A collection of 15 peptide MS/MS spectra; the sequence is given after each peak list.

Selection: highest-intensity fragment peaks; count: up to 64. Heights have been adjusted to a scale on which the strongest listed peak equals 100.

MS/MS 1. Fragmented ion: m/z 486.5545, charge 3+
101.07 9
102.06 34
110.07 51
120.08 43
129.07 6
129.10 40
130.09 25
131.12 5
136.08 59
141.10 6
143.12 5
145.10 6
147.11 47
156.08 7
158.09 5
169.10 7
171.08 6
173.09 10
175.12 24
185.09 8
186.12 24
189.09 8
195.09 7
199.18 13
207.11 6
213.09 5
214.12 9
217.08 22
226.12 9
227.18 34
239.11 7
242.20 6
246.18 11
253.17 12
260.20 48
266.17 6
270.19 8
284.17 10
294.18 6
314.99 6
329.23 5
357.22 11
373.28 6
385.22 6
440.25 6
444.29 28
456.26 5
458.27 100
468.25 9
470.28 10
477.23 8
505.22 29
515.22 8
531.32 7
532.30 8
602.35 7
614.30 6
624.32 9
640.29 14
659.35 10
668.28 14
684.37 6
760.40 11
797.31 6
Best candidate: C[Carbamidomethyl]RTSYEEFTHK
Certainty: very strong, 99%
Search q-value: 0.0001 | Protein: Pre-mRNA-processing-splicing factor 8 (Prpf8, G3V6H2) | Protein's organism: Rattus norvegicus | Order taken from the database: C1-S4
Matched peaks:
ion	m/z
immonium E	102.06
immonium H	110.07
immonium F	120.08
y1-H2O	129.10
y1-NH3	130.09
immonium Y	136.08
y1	147.11
y2	284.17
y3	385.22
y7^2+	477.23
b4	505.22
y4	532.30
y10-H2O^2+	640.29
b5	668.28
b6	797.31

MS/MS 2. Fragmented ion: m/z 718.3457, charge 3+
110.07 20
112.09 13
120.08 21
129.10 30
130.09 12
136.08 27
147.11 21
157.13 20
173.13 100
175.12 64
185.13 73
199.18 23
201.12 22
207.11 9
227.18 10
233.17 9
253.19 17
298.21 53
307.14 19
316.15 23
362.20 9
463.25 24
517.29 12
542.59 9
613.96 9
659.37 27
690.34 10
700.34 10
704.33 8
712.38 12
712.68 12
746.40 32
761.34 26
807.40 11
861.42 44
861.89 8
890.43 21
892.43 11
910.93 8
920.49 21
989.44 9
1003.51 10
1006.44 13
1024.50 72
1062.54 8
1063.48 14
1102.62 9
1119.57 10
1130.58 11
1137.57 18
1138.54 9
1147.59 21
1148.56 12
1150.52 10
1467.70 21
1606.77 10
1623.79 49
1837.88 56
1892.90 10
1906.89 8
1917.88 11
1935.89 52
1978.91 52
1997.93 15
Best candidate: SIDVDRGFLSGPMGSGMRDR
Certainty: strong, 90%
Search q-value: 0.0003 | Order taken from the database: S1-I2, V4-D5, G7-F8, P12-D19
Matched peaks:
ion	m/z
immonium R-NH3	112.09
immonium F	120.08
a2	173.13
y1	175.12
b2	201.12
b3	316.15
precursor-NH3^3+	712.68
y7-NH3	761.34
b8	890.43
y17-NH3^2+	910.93
y9-NH3	989.44
b9	1003.51
y9	1006.44
y19-H2O^2+	1024.50
y10	1063.48
a11	1119.57
b11	1147.59
y11	1150.52
y14	1467.70
y15-NH3	1606.77
y15	1623.79
y17	1837.88
y18-NH3	1935.89
b19	1978.91

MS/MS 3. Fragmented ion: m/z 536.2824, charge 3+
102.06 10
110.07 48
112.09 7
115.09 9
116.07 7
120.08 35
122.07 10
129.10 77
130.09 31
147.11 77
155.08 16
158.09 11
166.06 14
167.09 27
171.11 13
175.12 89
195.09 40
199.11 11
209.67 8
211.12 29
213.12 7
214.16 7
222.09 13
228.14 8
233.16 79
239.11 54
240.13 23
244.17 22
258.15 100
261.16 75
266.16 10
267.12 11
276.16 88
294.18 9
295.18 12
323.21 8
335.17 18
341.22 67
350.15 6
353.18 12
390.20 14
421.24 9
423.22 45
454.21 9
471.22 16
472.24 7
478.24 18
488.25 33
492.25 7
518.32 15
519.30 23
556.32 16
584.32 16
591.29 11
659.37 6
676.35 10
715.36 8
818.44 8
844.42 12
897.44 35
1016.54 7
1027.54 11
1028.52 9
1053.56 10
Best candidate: THPGPTPTPDHKPPK
Certainty: strong, 90%
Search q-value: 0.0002 | Protein: SRC kinase signaling inhibitor 1 (Srcin1, Q9QXY2) | Protein's organism: Rattus norvegicus | Order taken from the database: T1-H2, P3-T6, P7-K12
Matched peaks:
ion	m/z
immonium H	110.07
y1-H2O	129.10
y1-NH3	130.09
y1	147.11
y3^2+	171.11
a2	211.12
b2	239.11
y2	244.17
y3-H2O	323.21
y3	341.22
internal PDH	350.15
internal PGPT	353.18
internal PDHK	478.24
b6	591.29
y13-NH3^2+	676.35

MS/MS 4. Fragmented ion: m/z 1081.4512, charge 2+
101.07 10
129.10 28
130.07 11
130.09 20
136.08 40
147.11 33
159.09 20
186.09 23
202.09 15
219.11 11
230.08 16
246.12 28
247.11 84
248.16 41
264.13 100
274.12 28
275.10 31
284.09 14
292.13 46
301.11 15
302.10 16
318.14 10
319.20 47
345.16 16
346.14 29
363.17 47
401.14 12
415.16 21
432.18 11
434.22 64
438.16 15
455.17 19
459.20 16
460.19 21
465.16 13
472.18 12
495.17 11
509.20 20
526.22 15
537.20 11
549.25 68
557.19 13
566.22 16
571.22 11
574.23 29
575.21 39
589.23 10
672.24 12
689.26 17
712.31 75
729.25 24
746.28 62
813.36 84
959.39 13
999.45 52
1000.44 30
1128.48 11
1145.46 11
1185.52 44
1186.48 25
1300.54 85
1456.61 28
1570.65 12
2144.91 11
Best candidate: QYANDNGVDGEWTYDDATK
Certainty: very strong, 99%
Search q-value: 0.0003 | Protein: Immunoglobulin G-binding protein G (spg, P06654) | Protein's organism: Streptococcus sp. | Order taken from the database: Q1-Y2, N4-D5, G7-V8
Matched peaks:
ion	m/z
a1	101.07
y1-H2O	129.10
y1-NH3	130.09
immonium Y	136.08
y1	147.11
immonium W	159.09
internal AN	186.09
internal ND	230.08
y2	248.16
a2	264.13
b2-H2O	274.12
b2-NH3	275.10
internal DGE-H2O	284.09
b2	292.13
internal AND	301.11
internal DGE	302.10
y3	319.20
b3-H2O	345.16
b3-NH3	346.14
b3	363.17
internal NDNG	401.14
internal ANDN	415.16
y4	434.22
b4-H2O	459.20
b4-NH3	460.19
internal YDDA	465.16
internal TYDD	495.17
y5	549.25
b5-H2O	574.23
b5-NH3	575.21
b6-NH3	689.26
y6	712.31
b7-NH3	746.28
y7	813.36
b9-H2O	959.39
y8	999.45
y9	1128.48
b11-H2O	1145.46
y10	1185.52
y11	1300.54
y13	1456.61
y14	1570.65

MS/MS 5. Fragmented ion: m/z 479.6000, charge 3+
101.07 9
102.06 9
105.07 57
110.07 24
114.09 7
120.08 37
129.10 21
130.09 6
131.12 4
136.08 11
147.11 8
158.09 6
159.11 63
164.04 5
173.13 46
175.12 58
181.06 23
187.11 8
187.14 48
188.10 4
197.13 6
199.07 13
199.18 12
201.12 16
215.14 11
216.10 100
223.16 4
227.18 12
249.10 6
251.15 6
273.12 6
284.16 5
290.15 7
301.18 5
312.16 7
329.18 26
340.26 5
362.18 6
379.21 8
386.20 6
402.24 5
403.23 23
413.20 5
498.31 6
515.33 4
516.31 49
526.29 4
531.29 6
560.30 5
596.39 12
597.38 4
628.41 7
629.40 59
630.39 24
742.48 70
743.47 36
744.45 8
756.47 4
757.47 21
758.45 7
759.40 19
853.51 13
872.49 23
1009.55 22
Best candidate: SVIQHLEVELNR
Certainty: very strong, 99%
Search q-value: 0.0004 | Protein: Kinesin heavy chain isoform 5C (Kif5c, P56536) | Protein's organism: Rattus norvegicus | Order taken from the database: S1-V2, I3-Q4, E7-V8, L10-N11
Matched peaks:
ion	m/z
immonium Q	101.07
immonium E	102.06
immonium H	110.07
y1-NH3	158.09
a2	159.11
y1	175.12
b2	187.11
internal IQH	379.21
y3	402.24
y4	531.29
y9-H2O^2+	560.30
y6	759.40
y7	872.49
y8	1009.55

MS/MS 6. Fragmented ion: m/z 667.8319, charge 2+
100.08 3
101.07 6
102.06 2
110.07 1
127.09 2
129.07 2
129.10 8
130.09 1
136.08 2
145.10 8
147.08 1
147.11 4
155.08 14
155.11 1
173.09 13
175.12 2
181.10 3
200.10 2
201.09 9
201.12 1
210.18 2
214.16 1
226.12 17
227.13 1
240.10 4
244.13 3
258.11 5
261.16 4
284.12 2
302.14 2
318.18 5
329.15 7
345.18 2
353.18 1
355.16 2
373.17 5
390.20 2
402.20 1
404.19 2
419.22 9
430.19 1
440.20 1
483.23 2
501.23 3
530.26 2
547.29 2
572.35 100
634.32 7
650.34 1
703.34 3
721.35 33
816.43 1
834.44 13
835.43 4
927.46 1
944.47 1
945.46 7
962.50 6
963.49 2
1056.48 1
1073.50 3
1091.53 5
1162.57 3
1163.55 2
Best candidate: DKEQKQTNTDK
Certainty: very strong, 99%
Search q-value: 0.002 | Order taken from the database: D1-K2, K5-D10
Matched peaks:
ion	m/z
immonium Q	101.07
immonium E	102.06
y1-H2O	129.10
y1-NH3	130.09
y1	147.11
b2-H2O	226.12
b2	244.13
a3	345.18
b3-H2O	355.16
b3	373.17
b4	501.23
y7-H2O	816.43
y7	834.44
y8-NH3	945.46
y8	962.50
y9	1091.53

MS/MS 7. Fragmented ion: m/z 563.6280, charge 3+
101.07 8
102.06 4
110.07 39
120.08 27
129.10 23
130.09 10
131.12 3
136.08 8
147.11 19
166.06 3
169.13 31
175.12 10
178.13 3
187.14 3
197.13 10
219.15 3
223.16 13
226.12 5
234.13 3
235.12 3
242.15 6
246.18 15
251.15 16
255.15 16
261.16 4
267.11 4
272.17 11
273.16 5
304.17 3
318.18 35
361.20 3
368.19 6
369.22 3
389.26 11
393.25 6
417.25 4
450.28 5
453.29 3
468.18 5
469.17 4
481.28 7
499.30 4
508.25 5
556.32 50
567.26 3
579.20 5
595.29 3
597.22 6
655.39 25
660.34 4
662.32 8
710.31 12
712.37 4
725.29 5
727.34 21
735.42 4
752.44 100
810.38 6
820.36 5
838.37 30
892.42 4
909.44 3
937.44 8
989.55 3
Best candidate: IQEHSDQVPVGNIPR
Certainty: very strong, 99%
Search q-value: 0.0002 | Protein: DNA replication licensing factor MCM7 (Mcm7, A6KSS8) | Protein's organism: Rattus norvegicus | Order taken from the database: I1-Q2, E3-H4, N12-I13
Matched peaks:
ion	m/z
immonium Q	101.07
immonium E	102.06
immonium H	110.07
internal VP-CO	169.13
y1	175.12
internal VP	197.13
b2	242.15
y2-NH3	255.15
internal EH	267.11
y2	272.17
internal PVGN	368.19
internal HSDQ	468.18
internal EHSD	469.17
internal PVGNI	481.28
y4	499.30
b4	508.25
y5	556.32
b5	595.29
y6	655.39
b6	710.31
y7-NH3	735.42
y7	752.44
a7	810.38
b7-H2O	820.36
b7	838.37
a8	909.44
b8	937.44

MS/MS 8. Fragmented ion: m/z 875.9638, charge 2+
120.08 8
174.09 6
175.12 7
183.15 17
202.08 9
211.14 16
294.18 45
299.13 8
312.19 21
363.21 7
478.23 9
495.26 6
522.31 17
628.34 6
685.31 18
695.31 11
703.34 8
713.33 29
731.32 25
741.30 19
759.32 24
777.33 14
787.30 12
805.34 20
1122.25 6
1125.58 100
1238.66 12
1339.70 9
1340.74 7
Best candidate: NSPLTIPMFLDLFSR
Certainty: very strong, 99%
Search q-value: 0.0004 | Protein: Myb-binding protein 1A (Mybbp1a, O35821) | Protein's organism: Rattus norvegicus | Order taken from the database: N1-S2, P7-D11, L12-S14
Matched peaks:
ion	m/z
immonium F	120.08
a2	174.09
y1	175.12
b2	202.08
internal PLT-H2O	294.18
b3	299.13
internal PLT	312.19
b5-H2O	495.26
y4	522.31
y9	1125.58
y10	1238.66
y11	1339.70

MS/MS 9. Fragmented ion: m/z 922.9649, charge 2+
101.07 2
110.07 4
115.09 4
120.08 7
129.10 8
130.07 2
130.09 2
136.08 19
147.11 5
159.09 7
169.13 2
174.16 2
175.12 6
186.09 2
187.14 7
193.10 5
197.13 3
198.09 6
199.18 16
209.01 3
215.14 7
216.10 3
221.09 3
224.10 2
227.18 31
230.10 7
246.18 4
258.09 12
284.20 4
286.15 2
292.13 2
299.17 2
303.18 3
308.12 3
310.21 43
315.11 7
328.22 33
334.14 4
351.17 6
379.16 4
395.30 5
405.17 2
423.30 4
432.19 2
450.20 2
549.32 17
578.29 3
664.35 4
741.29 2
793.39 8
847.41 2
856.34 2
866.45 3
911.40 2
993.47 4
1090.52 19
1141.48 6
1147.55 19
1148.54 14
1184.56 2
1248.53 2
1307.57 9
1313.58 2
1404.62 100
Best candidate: LLTLPC[Carbamidomethyl]GPAEEDFVQR
Certainty: very strong, 99%
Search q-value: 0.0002 | Protein: Small ribosomal subunit protein uS9m (Mrps9, A6INQ7) | Protein's organism: Rattus norvegicus | Order taken from the database: A9-E10, F13-V14
Matched peaks:
ion	m/z
immonium Q	101.07
immonium F	120.08
y1	175.12
internal LT-CO	187.14
internal LT-H2O	197.13
a2	199.18
internal LT	215.14
b2	227.18
internal PC[Carbamidomethyl]-CO	230.10
internal PC[Carbamidomethyl]	258.09
y2-NH3	286.15
y2	303.18
b3-H2O	310.21
internal PC[Carbamidomethyl]G	315.11
b3	328.22
b4-H2O	423.30
y4	549.32
y5	664.35
y6	793.39
y8	993.47
y9	1090.52
y10	1147.55
y11	1307.57
y12	1404.62

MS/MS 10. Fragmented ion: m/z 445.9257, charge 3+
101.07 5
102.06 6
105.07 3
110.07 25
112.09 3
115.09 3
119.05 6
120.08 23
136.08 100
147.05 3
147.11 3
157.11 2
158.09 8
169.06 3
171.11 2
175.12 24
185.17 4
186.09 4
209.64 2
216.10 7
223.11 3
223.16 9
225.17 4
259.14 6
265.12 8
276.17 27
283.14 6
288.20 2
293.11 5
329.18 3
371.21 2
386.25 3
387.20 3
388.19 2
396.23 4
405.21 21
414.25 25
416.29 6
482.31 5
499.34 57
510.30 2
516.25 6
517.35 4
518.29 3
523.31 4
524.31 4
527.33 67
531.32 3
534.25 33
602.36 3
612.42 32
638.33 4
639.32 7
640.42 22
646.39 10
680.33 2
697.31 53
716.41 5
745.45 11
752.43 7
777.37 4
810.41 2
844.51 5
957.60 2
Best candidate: YSQLVVETIRK
Certainty: very strong, 99%
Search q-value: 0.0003 | Protein: H1.10 linker histone (H1f10, D3ZIX4) | Protein's organism: Rattus norvegicus | Order taken from the database: Y1-Q3, I9-R10
Matched peaks:
ion	m/z
immonium E	102.06
immonium R-NH3	112.09
immonium Y	136.08
y1	147.11
a2	223.11
internal SQL	329.18
y7-NH3^2+	414.25
y3	416.29
y4-H2O	499.34
y4	517.35
y5	646.39
y6	745.45
y7	844.51
y8	957.60

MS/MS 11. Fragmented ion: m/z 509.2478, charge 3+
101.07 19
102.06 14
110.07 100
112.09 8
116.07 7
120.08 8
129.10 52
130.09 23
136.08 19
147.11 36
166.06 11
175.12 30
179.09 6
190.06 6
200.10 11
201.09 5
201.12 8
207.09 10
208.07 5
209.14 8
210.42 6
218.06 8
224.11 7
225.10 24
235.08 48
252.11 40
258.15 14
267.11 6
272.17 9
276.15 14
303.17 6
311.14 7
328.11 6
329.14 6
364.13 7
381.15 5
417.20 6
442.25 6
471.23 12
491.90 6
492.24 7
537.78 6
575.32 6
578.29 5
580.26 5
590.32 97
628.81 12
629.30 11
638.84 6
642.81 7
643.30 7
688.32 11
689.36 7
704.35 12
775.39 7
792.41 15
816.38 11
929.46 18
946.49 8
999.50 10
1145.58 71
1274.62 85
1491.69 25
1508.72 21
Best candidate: NHEAQIQDMRQR
Certainty: very strong, 99%
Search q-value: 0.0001 | Protein: Myosin-10 (Myh10, Q9JLT0) | Protein's organism: Rattus norvegicus | Order taken from the database: Q7-D8, M9-R10
Matched peaks:
ion	m/z
immonium Q	101.07
immonium E	102.06
immonium H	110.07
immonium R-NH3	112.09
y1	175.12
internal AQ	200.10
internal EA	201.09
a2	224.11
b2-NH3	235.08
b2	252.11
internal HE	267.11
y2	303.17
b3-NH3	364.13
b3	381.15
y6^2+	417.20
y3-NH3	442.25
y11^3+	471.23
y8^2+	537.78
b5	580.26
y4	590.32
y10-H2O^2+	628.81
y10-NH3^2+	629.30
y5-NH3	688.32
y6-NH3	816.38
y7-NH3	929.46
y7	946.49
y9	1145.58
y10	1274.62

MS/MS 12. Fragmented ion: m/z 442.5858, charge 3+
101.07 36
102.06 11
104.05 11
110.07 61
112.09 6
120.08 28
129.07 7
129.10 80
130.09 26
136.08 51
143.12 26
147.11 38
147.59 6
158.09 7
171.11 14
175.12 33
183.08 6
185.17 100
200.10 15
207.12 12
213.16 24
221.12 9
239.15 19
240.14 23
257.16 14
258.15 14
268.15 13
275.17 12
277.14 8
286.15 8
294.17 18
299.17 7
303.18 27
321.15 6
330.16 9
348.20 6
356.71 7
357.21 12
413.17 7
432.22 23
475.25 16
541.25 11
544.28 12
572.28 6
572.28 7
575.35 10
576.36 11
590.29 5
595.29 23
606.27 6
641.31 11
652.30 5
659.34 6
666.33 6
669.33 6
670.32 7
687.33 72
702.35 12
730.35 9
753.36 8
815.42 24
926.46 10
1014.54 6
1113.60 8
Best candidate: VIVAQKPDAEQK
Certainty: very strong, 99%
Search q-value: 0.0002 | Order taken from the database: V1-I2, V3-Q5, A9-E10
Matched peaks:
ion	m/z
immonium Q	101.07
immonium E	102.06
y1-H2O	129.10
y1-NH3	130.09
y1	147.11
a2	185.17
b2	213.16
y2-H2O	257.16
y2-NH3	258.15
y2	275.17
internal VAQ	299.17
internal PDAE	413.17
y4	475.25
y5-H2O	572.28
y5	590.29
y6-H2O	669.33
y6	687.33
y7	815.42
y8-NH3	926.46
y10	1113.60

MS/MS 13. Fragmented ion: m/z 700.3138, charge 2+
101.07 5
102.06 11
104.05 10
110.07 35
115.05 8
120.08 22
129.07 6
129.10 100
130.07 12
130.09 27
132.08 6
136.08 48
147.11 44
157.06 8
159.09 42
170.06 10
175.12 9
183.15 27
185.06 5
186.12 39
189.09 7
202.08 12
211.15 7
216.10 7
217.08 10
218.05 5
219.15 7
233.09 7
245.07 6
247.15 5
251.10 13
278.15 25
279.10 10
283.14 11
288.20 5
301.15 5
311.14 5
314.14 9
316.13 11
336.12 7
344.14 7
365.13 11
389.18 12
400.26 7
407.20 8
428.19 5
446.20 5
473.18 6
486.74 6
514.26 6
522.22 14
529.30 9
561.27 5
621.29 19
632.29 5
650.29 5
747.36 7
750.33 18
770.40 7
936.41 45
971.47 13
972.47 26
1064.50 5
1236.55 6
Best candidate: YDGKWEVDEMK
Certainty: very strong, 99%
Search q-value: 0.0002 | Protein: Calnexin (Canx, P35565) | Protein's organism: Rattus norvegicus | Order taken from the database: none
Matched peaks:
ion	m/z
immonium E	102.06
immonium M	104.05
y1-H2O	129.10
y1-NH3	130.09
immonium Y	136.08
y1	147.11
immonium W	159.09
internal GK	186.12
a2	251.10
y2	278.15
b2	279.10
internal DGK	301.15
internal WE	316.13
b3	336.12
internal EVD	344.14
y3-H2O	389.18
y3	407.20
b4-H2O	446.20
y4	522.22
y9^2+	561.27
y5	621.29
b5-H2O	632.29
b5	650.29
y6	750.33
y7	936.41
y8	1064.50
y10	1236.55

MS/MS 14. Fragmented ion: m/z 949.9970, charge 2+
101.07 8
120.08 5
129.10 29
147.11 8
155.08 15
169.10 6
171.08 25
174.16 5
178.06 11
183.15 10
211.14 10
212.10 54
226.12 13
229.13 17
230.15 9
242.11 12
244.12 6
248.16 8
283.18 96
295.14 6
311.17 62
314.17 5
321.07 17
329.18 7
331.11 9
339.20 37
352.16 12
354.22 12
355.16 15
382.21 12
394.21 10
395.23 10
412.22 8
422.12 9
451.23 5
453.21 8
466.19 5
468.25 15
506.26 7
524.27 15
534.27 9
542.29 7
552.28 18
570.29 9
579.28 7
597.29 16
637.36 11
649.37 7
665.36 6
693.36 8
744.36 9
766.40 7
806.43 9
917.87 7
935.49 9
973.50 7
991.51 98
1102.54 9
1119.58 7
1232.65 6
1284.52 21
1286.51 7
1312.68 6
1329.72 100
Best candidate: TSAPGGVPLQPQELEFTK
Certainty: very strong, 99%
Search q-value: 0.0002 | Protein: Cytochrome b-c1 complex subunit 2, mitochondrial (Uqcrc2, P32551) | Protein's organism: Rattus norvegicus | Order taken from the database: T1-V7, P11-Q12
Matched peaks:
ion	m/z
immonium Q	101.07
immonium F	120.08
y1-H2O	129.10
y1	147.11
b2-H2O	171.08
internal PGG	212.10
internal APG	226.12
y2-H2O	230.15
b3-H2O	242.11
y2	248.16
internal PGGV	311.17
internal PLQ	339.20
y3	395.23
b6-H2O	453.21
internal PQEL	468.25
y4-H2O	506.26
y4	524.27
a7	542.29
b7-H2O	552.28
b7	570.29
internal PQELE	597.29
y5	637.36
y11^2+	665.36
internal PLQPQE	693.36
internal PQELEF	744.36
y6	766.40
y8-H2O	973.50
y8	991.51
y9-NH3	1102.54
y9	1119.58
y10	1232.65
y11-NH3	1312.68
y11	1329.72

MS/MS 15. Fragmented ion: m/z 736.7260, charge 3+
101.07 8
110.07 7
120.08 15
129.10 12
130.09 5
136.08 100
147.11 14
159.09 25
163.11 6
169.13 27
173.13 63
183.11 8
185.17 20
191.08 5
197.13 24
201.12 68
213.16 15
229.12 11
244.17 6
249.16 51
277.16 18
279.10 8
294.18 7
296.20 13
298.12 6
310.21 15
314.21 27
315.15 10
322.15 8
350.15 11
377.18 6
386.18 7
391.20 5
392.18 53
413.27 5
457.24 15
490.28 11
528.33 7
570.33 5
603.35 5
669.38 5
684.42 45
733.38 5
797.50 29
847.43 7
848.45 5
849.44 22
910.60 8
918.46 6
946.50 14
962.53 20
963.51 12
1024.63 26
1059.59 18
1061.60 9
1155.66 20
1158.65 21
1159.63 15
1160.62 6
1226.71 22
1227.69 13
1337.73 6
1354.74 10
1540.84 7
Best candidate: LYDLYWQAMNLLGVQRPK
Certainty: very strong, 99%
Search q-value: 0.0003 | Protein: Myb-binding protein 1A (Mybbp1a, O35821) | Protein's organism: Rattus norvegicus | Order taken from the database: L1-Y2, L4-Y5, G13-V14, Q15-R16
Matched peaks:
ion	m/z
immonium Q	101.07
y1-H2O	129.10
y1-NH3	130.09
immonium Y	136.08
y1	147.11
immonium W	159.09
internal DL-CO	201.12
internal DL	229.12
y2	244.17
a2	249.16
b2	277.16
internal YD	279.10
internal WQ	315.15
internal YW	350.15
internal WQA	386.18
b3	392.18
y4	528.33
y12-NH3^2+	669.38
y6	684.42
y7	797.50
y8	910.60
y9	1024.63
y10	1155.66
y11	1226.71
y12-NH3	1337.73
y12	1354.74
y13	1540.84

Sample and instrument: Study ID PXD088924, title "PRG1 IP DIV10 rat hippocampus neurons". Sample: Rattus norvegicus. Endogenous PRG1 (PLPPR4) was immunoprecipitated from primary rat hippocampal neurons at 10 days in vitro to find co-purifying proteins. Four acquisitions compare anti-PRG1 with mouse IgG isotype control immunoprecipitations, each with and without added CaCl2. Enzyme: trypsin. Source instrument: Q Exactive HF-X. The software merged each recognised isotope cluster into one peak at charge 1.